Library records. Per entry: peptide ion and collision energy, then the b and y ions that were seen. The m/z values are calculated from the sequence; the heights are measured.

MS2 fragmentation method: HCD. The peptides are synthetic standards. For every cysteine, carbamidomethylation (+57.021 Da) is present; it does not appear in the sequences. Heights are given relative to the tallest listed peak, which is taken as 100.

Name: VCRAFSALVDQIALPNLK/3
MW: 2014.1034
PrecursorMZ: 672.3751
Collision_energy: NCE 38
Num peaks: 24
147.113 5 y1
260.197 11 y2
374.240 7 y3
396.695 5 b7^2
416.207 3 b3
453.237 3 b8^2
471.293 100 y4
487.245 2 b4
502.771 2 b9^2
560.284 2 b10^2
584.377 18 y5
634.313 5 b5
655.414 38 y6
721.345 6 b6
768.498 13 y7
792.382 46 b7
878.464 11 b16^2
896.556 4 y8
905.466 54 b8
1004.535 10 b9
1011.583 5 y9
1110.652 1 y10
1119.562 22 b10
1247.620 9 b11

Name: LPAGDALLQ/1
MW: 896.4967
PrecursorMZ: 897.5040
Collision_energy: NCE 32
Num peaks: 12
147.076 10 y1
211.144 14 b2
260.160 14 y2
282.181 5 b3
339.203 4 b4
373.245 2 y3
454.230 26 b5
525.267 100 b6
616.330 3 y6
638.351 73 b7
751.435 17 b8
784.420 12 y8

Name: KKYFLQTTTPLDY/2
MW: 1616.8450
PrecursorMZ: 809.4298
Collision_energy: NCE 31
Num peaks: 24
182.081 21 y1
257.197 11 b2
297.108 38 y2
410.192 6 y3
420.261 8 b3
455.263 2 b7^2
505.787 2 b8^2
507.245 100 y4
556.311 7 b9^2
567.329 11 b4
604.837 4 b10^2
608.293 12 y5
661.379 6 b11^2
680.413 18 b5
709.340 1 y6
718.893 18 b12^2
808.472 16 b6
810.388 1 y7
909.519 8 b7
938.447 1 y8
1010.567 10 b8
1111.615 46 b9
1321.751 8 b11
1436.778 4 b12

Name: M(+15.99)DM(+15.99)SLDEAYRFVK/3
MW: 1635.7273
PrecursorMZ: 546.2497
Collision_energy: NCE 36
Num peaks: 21
147.113 100 y1
197.128 5 y3^2
246.181 17 y2
263.070 58 b2
356.711 7 y5^2
392.229 27 y6^2
393.250 6 y3
410.105 5 b3
456.751 34 y7^2
497.137 6 b4
514.264 50 y8^2
549.351 30 y4
570.806 35 y9^2
614.322 41 y10^2
687.840 13 y11^2
712.414 77 y5
783.451 68 y6
912.494 65 y7
1027.521 86 y8
1140.605 19 y9
1227.637 15 y10

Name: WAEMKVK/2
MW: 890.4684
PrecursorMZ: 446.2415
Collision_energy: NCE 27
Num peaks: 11
147.113 21 y1
246.181 11 y2
258.124 32 b2
353.202 1 y6^2
374.276 12 y3
387.166 8 b3
505.317 21 y4
518.207 2 b4
634.359 88 y5
705.396 100 y6
745.370 6 b6

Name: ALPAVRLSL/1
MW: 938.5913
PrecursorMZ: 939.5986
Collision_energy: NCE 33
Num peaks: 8
185.128 13 b2
282.181 24 b3
353.218 34 b4
587.388 24 y5
608.388 100 b6
721.472 34 b7
755.477 32 y7
808.504 42 b8

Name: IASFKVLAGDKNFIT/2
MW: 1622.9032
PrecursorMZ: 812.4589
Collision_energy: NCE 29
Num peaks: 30
120.066 4 y1
185.128 44 b2
233.150 8 y2
272.160 38 b3
380.218 2 y3
419.229 15 b4
547.324 23 b5
565.832 10 b11^2
603.348 10 y11^2
622.356 15 y5
622.854 54 b12^2
646.392 77 b6
696.388 100 b13^2
720.398 10 y13^2
737.383 2 y6
752.930 62 b14^2
755.917 6 y14^2
759.476 52 b7
794.404 27 y7
830.513 40 b8
865.441 29 y8
887.535 6 b9
978.525 29 y9
1002.562 21 b10
1077.594 23 y10
1130.657 15 b11
1205.689 10 y11
1244.700 6 b12
1391.768 12 b13
1439.789 2 y13

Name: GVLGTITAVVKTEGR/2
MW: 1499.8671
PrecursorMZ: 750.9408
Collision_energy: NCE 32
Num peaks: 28
157.097 13 b2
175.119 7 y1
232.140 13 y2
270.181 10 b3
327.203 7 b4
361.183 4 y3
428.250 10 b5
462.231 15 y4
480.777 14 y9^2
537.319 12 y10^2
541.334 3 b6
587.843 10 y11^2
590.326 23 y5
616.354 25 y12^2
642.382 3 b7
663.885 12 b14^2
672.896 33 y13^2
689.394 33 y6
713.419 2 b8
788.462 30 y7
812.488 2 b9
859.500 39 y8
911.556 1 b10
960.547 100 y9
1073.631 37 y10
1174.679 13 y11
1231.700 36 y12
1344.785 8 y13

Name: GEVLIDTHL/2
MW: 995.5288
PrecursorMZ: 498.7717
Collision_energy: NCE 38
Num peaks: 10
132.102 1 y1
187.071 100 b2
269.161 83 y2
286.140 35 b3
370.208 44 y3
399.224 3 b4
485.235 40 y4
598.320 41 y5
711.404 24 y6
810.472 5 y7

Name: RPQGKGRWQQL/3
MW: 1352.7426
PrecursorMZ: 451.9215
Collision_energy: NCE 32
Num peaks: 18
132.102 24 y1
191.614 7 b3^2
254.161 42 b2
260.160 3 y2
382.220 18 b3
388.219 2 y3
390.733 18 b7^2
394.214 2 y6^2
439.241 24 b4
483.773 17 b8^2
547.802 100 b9^2
567.336 5 b5
574.298 1 y4
599.328 7 y10^2
611.831 65 b10^2
624.358 2 b6
787.421 12 y6
972.537 2 y8

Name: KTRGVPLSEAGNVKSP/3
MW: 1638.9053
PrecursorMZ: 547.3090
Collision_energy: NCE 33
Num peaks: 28
116.071 95 y1
203.103 100 y2
271.674 10 b5^2
320.200 54 b6^2
331.198 24 y3
376.742 63 b7^2
386.251 5 b3
420.259 27 b8^2
430.266 5 y4
484.780 39 b9^2
520.298 15 b10^2
542.341 56 b5
548.809 22 b11^2
601.330 20 y6
605.831 63 b12^2
655.365 39 b13^2
672.367 22 y7
719.412 15 b14^2
752.478 37 b7
762.928 24 b15^2
801.410 10 y8
839.510 12 b8
888.442 24 y9
968.552 12 b9
1039.589 5 b10
1096.611 5 b11
1210.654 5 b12
1309.722 7 b13

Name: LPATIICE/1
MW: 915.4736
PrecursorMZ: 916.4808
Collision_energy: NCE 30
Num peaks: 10
211.144 13 b2
282.181 14 b3
308.091 36 y2
383.229 100 b4
421.175 17 y3
496.313 100 b5
534.259 3 y4
609.397 26 b6
769.428 5 b7
803.397 11 y7

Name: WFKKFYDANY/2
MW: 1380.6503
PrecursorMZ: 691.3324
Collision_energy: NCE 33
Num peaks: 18
182.081 100 y1
296.124 78 y2
334.155 49 b2
367.161 7 y3
462.250 17 b3
508.255 32 b7^2
543.774 20 b8^2
590.345 18 b4
598.293 7 y9^2
600.795 34 b9^2
737.413 40 b5
900.477 67 b6
920.415 43 y7
1015.504 68 b7
1048.510 69 y8
1086.541 58 b8
1195.578 32 y9
1200.584 25 b9

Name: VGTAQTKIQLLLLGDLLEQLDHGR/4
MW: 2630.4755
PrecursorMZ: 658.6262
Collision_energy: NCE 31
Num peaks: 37
157.097 17 b2
175.119 17 y1
232.140 26 y2
258.145 14 b3
329.182 6 b4
369.199 100 y3
427.709 6 y7^2
457.241 9 b5
464.267 6 b9^2
484.226 69 y4
520.809 20 b10^2
540.793 11 y9^2
558.288 3 b6
577.351 17 b11^2
597.310 34 y5
598.307 17 y10^2
626.818 40 y11^2
633.893 11 b12^2
683.360 31 y12^2
686.383 6 b7
725.369 37 y6
739.902 20 y13^2
768.441 6 y20^3
776.459 6 b15^2
796.444 9 y14^2
799.467 6 b8
852.986 6 y15^2
854.411 54 y7
917.015 3 y16^2
927.526 9 b9
967.496 23 y8
973.557 6 y17^2
1040.610 9 b10
1080.580 6 y9
1153.694 9 b11
1252.628 14 y11
1365.712 6 y12